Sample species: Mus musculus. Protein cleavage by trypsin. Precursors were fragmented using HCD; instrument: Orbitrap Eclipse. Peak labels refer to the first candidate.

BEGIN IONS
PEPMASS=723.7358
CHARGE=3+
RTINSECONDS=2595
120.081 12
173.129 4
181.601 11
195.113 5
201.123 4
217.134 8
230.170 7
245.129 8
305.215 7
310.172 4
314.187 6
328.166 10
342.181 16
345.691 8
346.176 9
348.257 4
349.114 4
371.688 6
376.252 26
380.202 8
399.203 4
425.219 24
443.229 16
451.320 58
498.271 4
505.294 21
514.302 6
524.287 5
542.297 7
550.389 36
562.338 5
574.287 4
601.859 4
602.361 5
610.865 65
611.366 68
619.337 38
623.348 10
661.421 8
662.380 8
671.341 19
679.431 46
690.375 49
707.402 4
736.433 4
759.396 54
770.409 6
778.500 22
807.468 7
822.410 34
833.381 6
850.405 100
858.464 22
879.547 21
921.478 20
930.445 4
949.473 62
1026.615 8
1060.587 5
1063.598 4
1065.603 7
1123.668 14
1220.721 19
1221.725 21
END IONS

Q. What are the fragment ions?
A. y1 +K(+304.21) (451.320), y2 +V (550.389), y3 +E (679.431), y4 +V (778.500), y5 +T (879.547), y6 +F (1026.615), y7 +P (1123.668), y7²⁺ (562.338), y8 +P (1220.721), y8²⁺ (610.865), b1 +(+304.21)-A (376.252), b2 +E (505.294), b3 +N (619.337), b4 +A (690.375), b5 +C(+57.02) (850.405), b6 +V (949.473), y3-H2O (661.421), y8-H2O²⁺ (601.859), b5-NH3 (833.381), a1 (348.257), a4 (662.380), a5 (822.410), a6 (921.478), internal TV-CO (173.129), internal PP (195.113), internal TV (201.123), internal PF-CO (217.134), internal PF (245.129), internal PFT-H2O (328.166), internal PPF (342.181), internal PFT (346.176), internal PPFT (443.229), internal PPFTV (542.297), internal PFTVE (574.287), internal PPFTVE (671.341), Imm-F (120.081), whole tag (305.215), y8-H2O²⁺+i (602.361), y8²⁺+i (611.366), y8+i (1221.725)

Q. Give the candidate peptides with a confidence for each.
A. (+304.21)-AENAC(+57.02)VPPFTVEVK(+304.21)
Probability: 0.99